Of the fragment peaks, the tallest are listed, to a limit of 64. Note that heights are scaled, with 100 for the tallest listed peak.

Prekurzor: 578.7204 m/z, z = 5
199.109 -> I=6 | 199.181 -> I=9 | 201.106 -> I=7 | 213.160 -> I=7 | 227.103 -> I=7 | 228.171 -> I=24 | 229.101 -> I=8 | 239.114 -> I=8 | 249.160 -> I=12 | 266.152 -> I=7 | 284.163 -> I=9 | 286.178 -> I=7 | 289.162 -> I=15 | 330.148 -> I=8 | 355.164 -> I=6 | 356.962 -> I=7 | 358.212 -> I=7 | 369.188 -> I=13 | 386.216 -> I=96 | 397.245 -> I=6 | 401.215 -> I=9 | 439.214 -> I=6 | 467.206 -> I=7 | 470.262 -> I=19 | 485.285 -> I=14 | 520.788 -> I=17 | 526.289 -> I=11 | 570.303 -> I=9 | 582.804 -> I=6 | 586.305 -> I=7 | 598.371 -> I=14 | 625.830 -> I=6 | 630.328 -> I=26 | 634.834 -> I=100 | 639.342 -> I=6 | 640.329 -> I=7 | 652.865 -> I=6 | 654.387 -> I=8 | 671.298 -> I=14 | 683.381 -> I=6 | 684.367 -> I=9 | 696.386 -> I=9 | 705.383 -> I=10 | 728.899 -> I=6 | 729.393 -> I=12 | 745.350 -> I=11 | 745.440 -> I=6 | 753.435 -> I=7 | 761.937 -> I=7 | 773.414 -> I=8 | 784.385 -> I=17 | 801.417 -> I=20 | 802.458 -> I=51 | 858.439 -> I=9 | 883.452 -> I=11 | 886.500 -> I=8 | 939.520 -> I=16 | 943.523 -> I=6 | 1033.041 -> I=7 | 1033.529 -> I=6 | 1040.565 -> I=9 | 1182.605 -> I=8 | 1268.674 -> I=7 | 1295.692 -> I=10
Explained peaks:
mz,ion
289.16,y3 +GGR
386.22,y4 +P
485.29,y5 +V
598.37,y6 +I
745.44,y7 +F
802.46,y8 +G
939.52,y9 +H
470.26,y9++
1040.57,y10 +T
520.79,y10++
586.31,y11++ +M
1268.67,y12 +P
634.83,y12++
684.37,y13++ +V
228.17,b2 +VK
705.38,b13++
761.94,b14++ +L
369.19,y4-NH3
625.83,y12-H2O++
883.45,y17-NH3++
652.87,b12-H2O++
696.39,b13-H2O++
199.11,int. PE-CO
201.11,int. PM-CO
213.16,int. VL
227.10,int. PE
229.10,int. PM
239.11,int. TH
266.15,int. PSV-H2O
284.16,int. PSV
330.15,int. PMT
355.16,int. PEQ
397.25,int. PSVL
467.21,int. PMTH
526.29,int. PSVLE
654.39,int. PSVLEK
671.30,int. PMTHGF
Peptide call: VKPSVLEKPEQSSLVPMTHGFIVPGGR 0.99
Modified residues: none
Mass error: +2.6 ppm
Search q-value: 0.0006
From protein: Trehalase (P32358)
Residues: 135-161
Observed mass: 2888.566 Da

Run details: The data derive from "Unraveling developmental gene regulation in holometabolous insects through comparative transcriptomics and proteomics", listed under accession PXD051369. Sample source (organism): Bombyx mori. The sample: material: whole animal; time: pupa, day 3 post-pupation; stage: pupa. Digestion was done with trypsin. Recorded with HCD fragmentation (instrument: Orbitrap Exploris 480).